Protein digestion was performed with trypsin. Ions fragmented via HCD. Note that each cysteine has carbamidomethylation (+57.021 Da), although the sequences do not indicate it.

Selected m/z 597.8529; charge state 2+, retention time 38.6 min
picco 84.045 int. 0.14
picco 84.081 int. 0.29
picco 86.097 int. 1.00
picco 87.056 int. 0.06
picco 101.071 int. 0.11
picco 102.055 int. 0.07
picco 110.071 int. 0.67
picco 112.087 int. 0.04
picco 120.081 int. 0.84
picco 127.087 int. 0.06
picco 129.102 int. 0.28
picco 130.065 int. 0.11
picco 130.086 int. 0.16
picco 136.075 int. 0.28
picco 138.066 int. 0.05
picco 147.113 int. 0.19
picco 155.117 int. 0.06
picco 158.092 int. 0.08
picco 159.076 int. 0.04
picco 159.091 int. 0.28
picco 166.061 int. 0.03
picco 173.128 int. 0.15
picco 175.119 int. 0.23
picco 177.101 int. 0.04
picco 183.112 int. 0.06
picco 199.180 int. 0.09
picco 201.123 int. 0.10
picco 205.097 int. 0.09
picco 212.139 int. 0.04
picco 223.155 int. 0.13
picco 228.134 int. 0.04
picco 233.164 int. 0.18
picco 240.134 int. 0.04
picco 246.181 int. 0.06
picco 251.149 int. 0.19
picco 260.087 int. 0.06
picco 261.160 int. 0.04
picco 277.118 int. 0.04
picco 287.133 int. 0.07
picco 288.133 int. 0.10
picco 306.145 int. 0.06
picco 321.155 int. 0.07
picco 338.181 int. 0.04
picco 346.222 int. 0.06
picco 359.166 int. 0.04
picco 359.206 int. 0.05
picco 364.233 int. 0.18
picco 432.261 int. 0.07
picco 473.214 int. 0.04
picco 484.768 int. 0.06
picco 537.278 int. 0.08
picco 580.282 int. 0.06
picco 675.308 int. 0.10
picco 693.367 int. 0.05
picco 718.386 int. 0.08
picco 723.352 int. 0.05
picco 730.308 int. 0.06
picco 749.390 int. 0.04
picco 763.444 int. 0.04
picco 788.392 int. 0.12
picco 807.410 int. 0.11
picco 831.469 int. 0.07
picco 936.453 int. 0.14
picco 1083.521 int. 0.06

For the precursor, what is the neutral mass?
The m/z less the proton mass (1.00728), all multiplied by 2, is 1193.691 Da.

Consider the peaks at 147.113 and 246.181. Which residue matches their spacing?
Difference 99.068, in line with valine (V) (residue mass 99.068).

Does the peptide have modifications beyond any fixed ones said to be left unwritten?
No modifications to list.

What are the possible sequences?
LLHLSAQWVK, probability 99%

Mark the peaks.
84.045 is imm. Q-NH3, 84.081 is imm. K-NH3, 86.097 is imm. L/I, 101.071 is imm. Q, 110.071 is imm. H, 129.102 is y1-H2O+, 130.086 is y1-NH3+, 147.113 is y1+, 159.091 is imm. W, 199.180 is a2+, 246.181 is y2+, 287.133 is internal SAQ, 346.222 is b3-H2O+, 364.233 is b3+, 432.261 is y3+, 473.214 is internal SAQW, 484.768 is y8++, 718.386 is y6+, 763.444 is b7+, 831.469 is y7+
Apparently also in the isolation window: IFENLQNYR/2 at m/z 598.81, with 175.119 is y1+, 261.160 is b2+, 338.181 is y2+, 580.282 is y4+, 693.367 is y5+, 807.410 is y6+, 936.453 is y7+, 1083.521 is y8+